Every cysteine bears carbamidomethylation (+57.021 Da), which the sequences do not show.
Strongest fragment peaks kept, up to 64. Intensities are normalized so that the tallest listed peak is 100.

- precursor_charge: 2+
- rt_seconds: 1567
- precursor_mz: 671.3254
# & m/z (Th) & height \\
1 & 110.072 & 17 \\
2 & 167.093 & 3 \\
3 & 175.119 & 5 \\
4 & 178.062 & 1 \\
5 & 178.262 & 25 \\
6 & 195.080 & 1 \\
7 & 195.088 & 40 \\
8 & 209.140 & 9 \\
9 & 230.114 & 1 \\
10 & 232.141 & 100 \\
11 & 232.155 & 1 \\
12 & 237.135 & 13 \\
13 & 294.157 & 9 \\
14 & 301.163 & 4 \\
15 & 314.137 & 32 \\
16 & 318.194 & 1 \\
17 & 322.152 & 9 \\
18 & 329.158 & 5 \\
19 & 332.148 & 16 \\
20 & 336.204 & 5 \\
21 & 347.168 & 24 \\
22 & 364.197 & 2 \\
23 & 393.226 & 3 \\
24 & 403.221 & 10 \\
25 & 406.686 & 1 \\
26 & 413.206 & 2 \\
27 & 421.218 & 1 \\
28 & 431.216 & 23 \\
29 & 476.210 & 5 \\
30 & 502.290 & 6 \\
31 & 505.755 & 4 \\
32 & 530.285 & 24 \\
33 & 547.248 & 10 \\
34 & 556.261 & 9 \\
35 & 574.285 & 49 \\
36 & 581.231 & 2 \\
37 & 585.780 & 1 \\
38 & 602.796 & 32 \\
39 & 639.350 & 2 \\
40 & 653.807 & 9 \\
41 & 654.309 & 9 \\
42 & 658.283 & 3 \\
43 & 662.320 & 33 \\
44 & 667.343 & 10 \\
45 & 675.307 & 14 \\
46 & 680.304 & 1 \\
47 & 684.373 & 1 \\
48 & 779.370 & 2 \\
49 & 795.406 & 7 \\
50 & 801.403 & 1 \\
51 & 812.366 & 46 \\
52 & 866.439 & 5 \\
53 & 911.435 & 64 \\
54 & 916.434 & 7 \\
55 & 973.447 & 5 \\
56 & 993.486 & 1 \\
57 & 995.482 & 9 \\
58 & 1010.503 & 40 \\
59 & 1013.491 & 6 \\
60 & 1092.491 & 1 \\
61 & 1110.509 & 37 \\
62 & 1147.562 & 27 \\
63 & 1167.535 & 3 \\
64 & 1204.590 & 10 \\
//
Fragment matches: 110.07 (immonium H), 167.09 (a2), 175.12 (y1), 195.09 (b2), 209.14 (HV-CO internal), 232.14 (y2), 237.14 (HV internal), 294.16 (GHV internal), 314.14 (b3-H2O), 329.16 (y3-H2O), 332.15 (b3), 336.20 (HVV internal), 347.17 (y3), 393.23 (GHVV internal), 403.22 (a4), 406.69 (y7 2+), 413.21 (b4-H2O), 431.22 (b4), 476.21 (y4), 502.29 (a5), 505.76 (y9 2+), 530.29 (b5), 547.25 (y5), 574.29 (y10 2+), 602.80 (y11 2+), 639.35 (a6), 658.28 (y6-NH3), 662.32 (p-H2O 2+), 667.34 (b6), 675.31 (y6), 795.41 (b7), 812.37 (y7), 866.44 (b8), 911.44 (y8), 993.49 (y9-NH3), 995.48 (b9), 1010.50 (y9), 1092.49 (b10-H2O), 1110.51 (b10), 1147.56 (y10), 1167.54 (b11), 1204.59 (y11)
Call: HGHVVHQAEN[+0.9840]GR (99%)
Modifications: deamidation on N10
Molecular formula: C55H84N22O18
Error: +2.1 ppm
Matched intensity: 88%
Taxon: Rhizobium etli

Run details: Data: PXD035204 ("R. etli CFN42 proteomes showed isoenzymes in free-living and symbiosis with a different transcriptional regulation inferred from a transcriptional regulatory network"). Organism(s): Rhizobium etli CFN 42. Sample details: strain: CFN42; material: free-living cells; setting: free-living culture; time: 6 h growth; medium: minimal medium with ammonium chloride and succinate. The protease used was trypsin. Acquired on LTQ with HCD.